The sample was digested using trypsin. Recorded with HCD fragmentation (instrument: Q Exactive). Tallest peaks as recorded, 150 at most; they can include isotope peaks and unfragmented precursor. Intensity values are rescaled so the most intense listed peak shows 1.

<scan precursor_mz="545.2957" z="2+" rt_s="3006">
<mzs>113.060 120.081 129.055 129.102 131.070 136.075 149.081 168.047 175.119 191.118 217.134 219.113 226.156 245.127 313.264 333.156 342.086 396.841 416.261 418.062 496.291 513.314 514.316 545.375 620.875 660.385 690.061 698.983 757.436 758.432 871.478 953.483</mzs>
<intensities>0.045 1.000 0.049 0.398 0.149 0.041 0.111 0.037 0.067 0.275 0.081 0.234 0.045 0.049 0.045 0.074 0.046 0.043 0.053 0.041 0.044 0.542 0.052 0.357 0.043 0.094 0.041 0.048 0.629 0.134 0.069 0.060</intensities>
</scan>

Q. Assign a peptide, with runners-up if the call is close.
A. FANPFPAAVR (confident, 99%)

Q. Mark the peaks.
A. 120.081 is Imm-F, 175.119 is y1, 191.118 is a2, 217.134 is int(PF-CO), 219.113 is b2, 245.127 is int(PF), 333.156 is b3, 416.261 is y4, 496.291 is y5-NH3, 513.314 is y5, 514.316 is y5 13C, 660.385 is y6, 757.436 is y7, 871.478 is y8

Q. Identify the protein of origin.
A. Propionyl-CoA carboxylase beta chain, mitochondrial (PCCB, P05166), residues 490 to 499.

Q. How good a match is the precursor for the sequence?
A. Calc. m/z 545.2956, error +0.1 ppm.

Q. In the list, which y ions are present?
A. y1, y4, y5, y6, y7 and y8.